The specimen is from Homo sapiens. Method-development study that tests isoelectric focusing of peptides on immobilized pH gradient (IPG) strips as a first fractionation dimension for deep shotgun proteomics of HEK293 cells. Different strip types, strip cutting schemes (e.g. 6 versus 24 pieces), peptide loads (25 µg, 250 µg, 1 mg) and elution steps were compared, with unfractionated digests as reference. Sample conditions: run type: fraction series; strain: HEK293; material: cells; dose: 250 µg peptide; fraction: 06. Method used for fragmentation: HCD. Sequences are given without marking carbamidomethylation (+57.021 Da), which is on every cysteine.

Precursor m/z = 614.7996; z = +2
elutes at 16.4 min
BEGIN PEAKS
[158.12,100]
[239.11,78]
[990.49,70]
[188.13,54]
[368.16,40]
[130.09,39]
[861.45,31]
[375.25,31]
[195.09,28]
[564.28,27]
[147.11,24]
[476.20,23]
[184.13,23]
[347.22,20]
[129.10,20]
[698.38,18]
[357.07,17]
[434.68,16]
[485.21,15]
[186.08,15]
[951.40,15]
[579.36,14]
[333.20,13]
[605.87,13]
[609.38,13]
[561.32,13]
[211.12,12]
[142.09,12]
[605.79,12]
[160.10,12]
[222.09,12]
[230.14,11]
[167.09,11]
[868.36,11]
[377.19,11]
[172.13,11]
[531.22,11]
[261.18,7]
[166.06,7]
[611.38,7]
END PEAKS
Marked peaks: b2 = 239.11, y8 = 990.49, b3 = 368.16, y1-NH3 = 130.09, y7 = 861.45, y9++ = 564.28, y1 = 147.11, b8-H2O++ = 476.20, y1-H2O = 129.10, y6 = 698.38, b7++ = 434.68, b8++ = 485.21, b8-H2O = 951.40, y5 = 561.32, a2 = 211.12, parent-H2O++ = 605.79, b7 = 868.36, b4 = 531.22
Top candidate: THEYHAETIK [99%]
Mods: none
Formula: C54H81N15O18
Precursor mass error: -3.1 ppm
Explained intensity: 52%
Cleavages seen: 8 of 9
Precursor neutral mass: 1227.585 Da